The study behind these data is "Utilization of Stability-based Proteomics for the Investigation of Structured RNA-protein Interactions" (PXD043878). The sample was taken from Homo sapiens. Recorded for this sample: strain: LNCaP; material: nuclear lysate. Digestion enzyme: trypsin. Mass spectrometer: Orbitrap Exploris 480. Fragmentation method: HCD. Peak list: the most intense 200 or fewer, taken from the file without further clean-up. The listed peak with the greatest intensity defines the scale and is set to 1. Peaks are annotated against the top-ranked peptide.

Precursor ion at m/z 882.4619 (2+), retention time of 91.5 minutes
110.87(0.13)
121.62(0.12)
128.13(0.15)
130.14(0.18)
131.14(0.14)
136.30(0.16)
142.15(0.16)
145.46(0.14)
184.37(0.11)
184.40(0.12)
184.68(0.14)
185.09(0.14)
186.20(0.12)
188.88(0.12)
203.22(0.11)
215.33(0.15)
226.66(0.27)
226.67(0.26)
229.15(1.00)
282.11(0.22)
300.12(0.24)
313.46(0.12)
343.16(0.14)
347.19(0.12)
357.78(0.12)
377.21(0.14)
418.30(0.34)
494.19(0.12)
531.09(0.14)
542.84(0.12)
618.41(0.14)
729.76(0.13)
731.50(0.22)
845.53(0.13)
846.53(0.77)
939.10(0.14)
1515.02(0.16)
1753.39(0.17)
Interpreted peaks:
229.15 → y2
418.30 → b1
618.41 → b3
731.50 → b4
846.53 → b5
282.11 → int. DPS-H2O
300.12 → int. DPS
128.13 → reporter
130.14 → reporter
131.14 → reporter
Candidates:
1) (tmtpro)-IISLDPSDC(mmts)LQPL (more likely than not)
Precursor neutral mass: 1762.909 Da